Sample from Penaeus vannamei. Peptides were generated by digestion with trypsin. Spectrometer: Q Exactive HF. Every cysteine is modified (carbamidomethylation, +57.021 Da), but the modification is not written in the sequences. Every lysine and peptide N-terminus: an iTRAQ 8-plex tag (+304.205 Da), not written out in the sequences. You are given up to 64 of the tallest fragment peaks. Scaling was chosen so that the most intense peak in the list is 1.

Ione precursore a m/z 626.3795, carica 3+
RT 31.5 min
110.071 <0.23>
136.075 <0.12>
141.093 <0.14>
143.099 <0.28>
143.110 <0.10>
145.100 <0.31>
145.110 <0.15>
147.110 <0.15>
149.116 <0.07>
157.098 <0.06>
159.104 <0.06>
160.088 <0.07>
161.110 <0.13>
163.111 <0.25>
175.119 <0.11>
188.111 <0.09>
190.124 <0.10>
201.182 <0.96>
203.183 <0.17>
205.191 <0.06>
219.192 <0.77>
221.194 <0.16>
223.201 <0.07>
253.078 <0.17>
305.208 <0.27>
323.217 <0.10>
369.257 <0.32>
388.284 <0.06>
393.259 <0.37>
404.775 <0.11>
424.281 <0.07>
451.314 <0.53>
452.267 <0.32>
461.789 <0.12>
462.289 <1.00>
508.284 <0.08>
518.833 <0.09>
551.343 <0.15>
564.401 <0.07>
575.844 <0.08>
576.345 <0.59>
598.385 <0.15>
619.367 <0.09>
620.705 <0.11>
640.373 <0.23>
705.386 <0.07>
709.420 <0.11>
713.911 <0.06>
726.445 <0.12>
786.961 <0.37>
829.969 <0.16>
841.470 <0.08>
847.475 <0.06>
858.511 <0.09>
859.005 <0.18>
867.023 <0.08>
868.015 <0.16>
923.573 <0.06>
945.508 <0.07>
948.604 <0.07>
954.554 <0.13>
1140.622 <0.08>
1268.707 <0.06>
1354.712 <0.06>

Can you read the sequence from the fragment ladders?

For precursor m/z 626.3795 and charge 3+: neutral mass 1876.117 Da.

The y-ion series, read from the C-terminus, with a start of 19.018 (water plus a proton):
y1 451.314: +432.296 = K(+304.21)
y2 598.385: +147.071 = F
y3 726.445: +128.060 = Q
y4 841.470: +115.025 = D
y5 954.554: +113.084 = L/I
y 1140.622: +186.068 = possibly W, or A + D, or E + G (order not shown)
Last y -> MH+ (whole peptide): 736.50 = K(+304.21) with the terminal +304.21

Putting the steps together: K[gap 186.068]LDQFK. This is not a full sequence. L = Leu or Ile.

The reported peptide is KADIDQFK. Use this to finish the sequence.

186.068 = AD (calculated 186.064)
Peptide mass: 1876.119 Da (calculated).

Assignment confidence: high
Peak identities:
  369.257 b_1^2+
  404.775 b_2^2+
  451.314 y_1
  462.289 b_3^2+
  518.833 b_4^2+
  576.345 b_5^2+
  598.385 y_2
  620.705 precursor-NH3^3+
  640.373 b_6^2+
  705.386 b_7-NH3^2+
  709.420 y_3-NH3
  713.911 b_7^2+
  726.445 y_3
  841.470 y_4
  923.573 b_3
  954.554 y_5
  1140.622 y_7